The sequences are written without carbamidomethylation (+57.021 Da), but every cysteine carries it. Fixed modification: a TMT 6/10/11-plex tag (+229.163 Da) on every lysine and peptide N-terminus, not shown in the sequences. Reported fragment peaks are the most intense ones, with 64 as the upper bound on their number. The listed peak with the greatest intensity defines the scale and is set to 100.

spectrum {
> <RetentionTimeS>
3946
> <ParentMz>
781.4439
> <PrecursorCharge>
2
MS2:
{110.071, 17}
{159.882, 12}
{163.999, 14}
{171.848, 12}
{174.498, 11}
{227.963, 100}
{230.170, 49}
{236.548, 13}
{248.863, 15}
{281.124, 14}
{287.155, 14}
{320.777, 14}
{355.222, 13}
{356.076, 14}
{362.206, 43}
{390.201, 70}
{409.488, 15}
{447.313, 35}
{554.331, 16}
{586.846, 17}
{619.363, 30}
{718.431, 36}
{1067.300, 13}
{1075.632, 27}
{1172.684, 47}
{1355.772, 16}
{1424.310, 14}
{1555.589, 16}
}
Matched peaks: 390.20 b1 | 230.17 intact tag | 1172.68 y9 | 362.21 a1 | 718.43 y5 | 447.31 y2 | 619.36 y4 | 1075.63 y8 | 586.85 y9^2 | 554.33 PPLFV internal
Proposed peptide: CPPLFVGDAK (confidence 99%)
Chemical formula: C66[13C]8H118N14[15N]2O18S
Calculated mass: 1560.8740 Da
Precursor error: -0.5 ppm
Matched intensity: 52%
Observed mass: 1560.873 Da
Residues whose order the peaks leave open: P3-F5, G7-D8, A9-K10

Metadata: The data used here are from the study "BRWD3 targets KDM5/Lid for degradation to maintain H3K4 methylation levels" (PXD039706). Sample organism: Drosophila melanogaster. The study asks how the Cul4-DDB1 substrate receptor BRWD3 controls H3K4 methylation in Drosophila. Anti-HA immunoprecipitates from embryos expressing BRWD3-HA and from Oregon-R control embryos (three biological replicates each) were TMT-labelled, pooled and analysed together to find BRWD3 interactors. Sample conditions: material: embryos; time: 18-24 h after egg laying; extract: anti-HA immunoprecipitation; mixed conditions: BRWD3-HA IP and Oregon-R control IP, 3 replicates each. The protease here was trypsin. Instrument and fragmentation method: Orbitrap Fusion, HCD.